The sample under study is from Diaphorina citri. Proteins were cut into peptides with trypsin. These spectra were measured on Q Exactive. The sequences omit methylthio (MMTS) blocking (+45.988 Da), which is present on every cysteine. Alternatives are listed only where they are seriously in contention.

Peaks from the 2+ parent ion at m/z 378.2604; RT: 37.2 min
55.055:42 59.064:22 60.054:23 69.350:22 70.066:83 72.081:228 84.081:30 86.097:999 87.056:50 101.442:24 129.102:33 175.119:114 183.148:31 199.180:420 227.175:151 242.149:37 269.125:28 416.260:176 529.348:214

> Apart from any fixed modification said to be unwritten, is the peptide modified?
Modifications to report: none.

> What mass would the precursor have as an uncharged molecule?
Subtract 1.00728 from the m/z and multiply the result by 2: 754.506 Da.

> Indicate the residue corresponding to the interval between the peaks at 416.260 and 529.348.
Measured gap 113.088 versus residue mass 113.084: a match to leucine or isoleucine (L/I).

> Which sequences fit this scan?
LLIAIGR (95%)

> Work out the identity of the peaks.
86.097	immonium L/I
199.180	a2
529.348	y5
416.260	y4
227.175	b2
175.119	y1
242.149	internal AIG

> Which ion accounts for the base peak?
The signal at m/z 86.097 corresponds to immonium L/I, namely the immonium ion of leucine or isoleucine.

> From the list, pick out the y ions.
y1, y4 and y5.

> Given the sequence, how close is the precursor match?
Against the calculated m/z of 378.2605, the error is -0.3 ppm.